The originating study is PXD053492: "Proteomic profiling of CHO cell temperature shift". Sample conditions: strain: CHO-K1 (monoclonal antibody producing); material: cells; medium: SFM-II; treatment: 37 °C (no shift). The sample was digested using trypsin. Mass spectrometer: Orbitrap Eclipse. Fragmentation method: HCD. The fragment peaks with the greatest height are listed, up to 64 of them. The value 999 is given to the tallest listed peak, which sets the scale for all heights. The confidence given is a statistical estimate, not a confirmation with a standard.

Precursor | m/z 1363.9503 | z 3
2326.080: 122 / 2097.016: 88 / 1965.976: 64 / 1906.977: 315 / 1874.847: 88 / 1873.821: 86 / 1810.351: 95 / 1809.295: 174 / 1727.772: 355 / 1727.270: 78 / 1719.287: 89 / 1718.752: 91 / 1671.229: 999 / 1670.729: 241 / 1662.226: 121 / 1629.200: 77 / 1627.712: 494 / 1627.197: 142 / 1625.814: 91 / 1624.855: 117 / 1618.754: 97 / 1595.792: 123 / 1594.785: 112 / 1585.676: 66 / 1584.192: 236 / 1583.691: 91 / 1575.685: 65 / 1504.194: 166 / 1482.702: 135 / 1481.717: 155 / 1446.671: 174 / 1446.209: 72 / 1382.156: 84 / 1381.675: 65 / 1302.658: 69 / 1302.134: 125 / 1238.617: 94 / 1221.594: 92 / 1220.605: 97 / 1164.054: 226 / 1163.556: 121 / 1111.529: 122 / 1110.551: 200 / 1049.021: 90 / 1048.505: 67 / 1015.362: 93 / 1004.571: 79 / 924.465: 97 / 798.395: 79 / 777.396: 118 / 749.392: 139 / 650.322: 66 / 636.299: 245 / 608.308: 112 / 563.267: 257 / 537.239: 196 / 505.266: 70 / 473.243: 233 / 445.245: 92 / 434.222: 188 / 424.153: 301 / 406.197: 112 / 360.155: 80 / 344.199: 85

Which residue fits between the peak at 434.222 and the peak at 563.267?
The match is glutamate (E): gap 129.045, residue mass 129.043.

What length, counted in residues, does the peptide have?
Peptide length = 34 residues.

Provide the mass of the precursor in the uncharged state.
4088.829 Da, i.e. (m/z − 1.00728) × 3.

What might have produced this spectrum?
LVMEYLSSC(cam)DEC(cam)YITEMEQLLN(deam)EKGEFTIETEGK - 0.90

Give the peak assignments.
b3 344.199, internal EYL 406.197, internal MEY 424.153, y4 434.222, b4 473.243, internal MEYL 537.239, y5 563.267, b5 636.299, b6 749.392, y7 777.396, y14++ 798.395, y8 924.465, y18++ 1049.021, y10 1110.551, y20++ 1164.054, y21++ 1220.605, y11-NH3 1221.594, y11 1238.617, y22++ 1302.134, y23++ 1382.156, y24++ 1446.671, y13 1482.702, y25++ 1504.194, y26-NH3++ 1575.685, b26++ 1583.691, y26++ 1584.192, y14 1595.792, y27++ 1627.712, y28-H2O++ 1662.226, y28++ 1671.229, y29-H2O++ 1718.752, y29++ 1727.772, y30++ 1809.295, y31++ 1873.821, y17 1965.976, y18 2097.016

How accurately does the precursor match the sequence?
Taking 1363.9452 as the calculated m/z, the error equals +3.7 ppm.

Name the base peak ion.
m/z 1671.229 corresponds to y28++, i.e. the last 28 residues (SSCDECYITEMEQLLNEKGEFTIETEGK), charge 2+.

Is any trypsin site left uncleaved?
1, namely after K24.

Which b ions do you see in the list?
b3, b4, b5, b6 and b26.